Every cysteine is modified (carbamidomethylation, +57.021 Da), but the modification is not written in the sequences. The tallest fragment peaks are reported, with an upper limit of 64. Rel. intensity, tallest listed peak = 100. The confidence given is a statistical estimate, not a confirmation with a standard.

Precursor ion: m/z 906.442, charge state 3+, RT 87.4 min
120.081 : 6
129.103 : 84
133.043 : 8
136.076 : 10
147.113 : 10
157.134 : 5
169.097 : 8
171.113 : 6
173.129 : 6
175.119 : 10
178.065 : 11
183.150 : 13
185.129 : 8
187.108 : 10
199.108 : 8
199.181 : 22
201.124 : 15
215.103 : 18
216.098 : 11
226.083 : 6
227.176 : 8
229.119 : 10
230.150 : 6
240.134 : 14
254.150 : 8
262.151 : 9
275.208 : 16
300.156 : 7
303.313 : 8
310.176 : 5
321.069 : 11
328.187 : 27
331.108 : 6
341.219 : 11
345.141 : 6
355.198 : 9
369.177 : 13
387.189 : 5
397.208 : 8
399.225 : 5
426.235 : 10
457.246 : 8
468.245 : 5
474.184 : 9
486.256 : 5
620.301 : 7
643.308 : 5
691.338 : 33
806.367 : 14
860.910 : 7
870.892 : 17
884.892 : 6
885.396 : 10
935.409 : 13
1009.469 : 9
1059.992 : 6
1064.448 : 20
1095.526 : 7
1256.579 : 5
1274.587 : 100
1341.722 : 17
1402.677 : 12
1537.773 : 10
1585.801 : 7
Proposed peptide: VDLASLTAASQEEKPIEEDATQESR
Estimated confidence: 0.99
Elemental formula: C112H185N31O47; Theoretical neutral mass: 2716.3039 Da; Intensity explained: 45%; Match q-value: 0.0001
Matched peaks:
120.081 : 6 "n/a"
129.103 : 84 "n/a"
133.043 : 8 "n/a"
136.076 : 10 "n/a"
147.113 : 10 "n/a"
157.134 : 5 "n/a"
169.097 : 8 "n/a"
171.113 : 6 "n/a"
173.129 : 6 "n/a"
175.119 : 10 "y1"
178.065 : 11 "n/a"
183.150 : 13 "n/a"
185.129 : 8 "n/a"
187.108 : 10 "a2"
199.108 : 8 "n/a"
199.181 : 22 "n/a"
201.124 : 15 "n/a"
215.103 : 18 "b2"
216.098 : 11 "n/a"
226.083 : 6 "n/a"
227.176 : 8 "n/a"
229.119 : 10 "n/a"
230.150 : 6 "n/a"
240.134 : 14 "n/a"
254.150 : 8 "n/a"
262.151 : 9 "y2"
275.208 : 16 "n/a"
300.156 : 7 "int DLA"
303.313 : 8 "n/a"
310.176 : 5 "b3-H2O"
321.069 : 11 "n/a"
328.187 : 27 "b3"
331.108 : 6 "n/a"
341.219 : 11 "n/a"
345.141 : 6 "int SQE"
355.198 : 9 "int EKP"
369.177 : 13 "int EEK-H2O"
387.189 : 5 "int EEK"
397.208 : 8 "n/a"
399.225 : 5 "b4"
426.235 : 10 "n/a"
457.246 : 8 "n/a"
468.245 : 5 "b5-H2O"
474.184 : 9 "int SQEE"
486.256 : 5 "b5"
620.301 : 7 "y5"
643.308 : 5 "n/a"
691.338 : 33 "y6"
806.367 : 14 "y7"
860.910 : 7 "n/a"
870.892 : 17 "n/a"
884.892 : 6 "n/a"
885.396 : 10 "n/a"
935.409 : 13 "y8"
1009.469 : 9 "y18^2"
1059.992 : 6 "y19^2"
1064.448 : 20 "y9"
1095.526 : 7 "n/a"
1256.579 : 5 "y11-H2O"
1274.587 : 100 "y11"
1341.722 : 17 "n/a"
1402.677 : 12 "y12"
1537.773 : 10 "n/a"
1585.801 : 7 "n/a"

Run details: Biological source: Mus musculus. Sample details: strain: C57BL/6J; material: isolated lung alveolar type 2 cells; genotype: wild type (WT/CreERT). Enzyme used for proteolysis: trypsin. Instrument: Q Exactive HF; fragmentation: HCD.